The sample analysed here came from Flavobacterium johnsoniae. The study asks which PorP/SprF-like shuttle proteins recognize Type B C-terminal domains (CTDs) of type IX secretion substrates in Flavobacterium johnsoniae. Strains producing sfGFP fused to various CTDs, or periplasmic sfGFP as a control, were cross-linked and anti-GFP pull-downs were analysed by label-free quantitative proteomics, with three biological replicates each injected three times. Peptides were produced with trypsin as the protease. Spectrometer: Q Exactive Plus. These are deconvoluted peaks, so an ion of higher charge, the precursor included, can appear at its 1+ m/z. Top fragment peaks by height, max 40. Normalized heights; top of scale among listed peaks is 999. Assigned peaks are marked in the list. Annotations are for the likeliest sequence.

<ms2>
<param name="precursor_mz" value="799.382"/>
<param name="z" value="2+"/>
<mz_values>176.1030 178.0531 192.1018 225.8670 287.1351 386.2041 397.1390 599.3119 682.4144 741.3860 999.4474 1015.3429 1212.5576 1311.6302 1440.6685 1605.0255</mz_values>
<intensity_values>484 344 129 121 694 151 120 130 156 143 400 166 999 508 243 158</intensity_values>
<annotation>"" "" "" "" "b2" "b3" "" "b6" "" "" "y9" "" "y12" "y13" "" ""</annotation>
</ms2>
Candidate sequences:
  (cam)-TQVGGVYQNSSSTGR - unlikely
Neutral mass: 1596.749 Da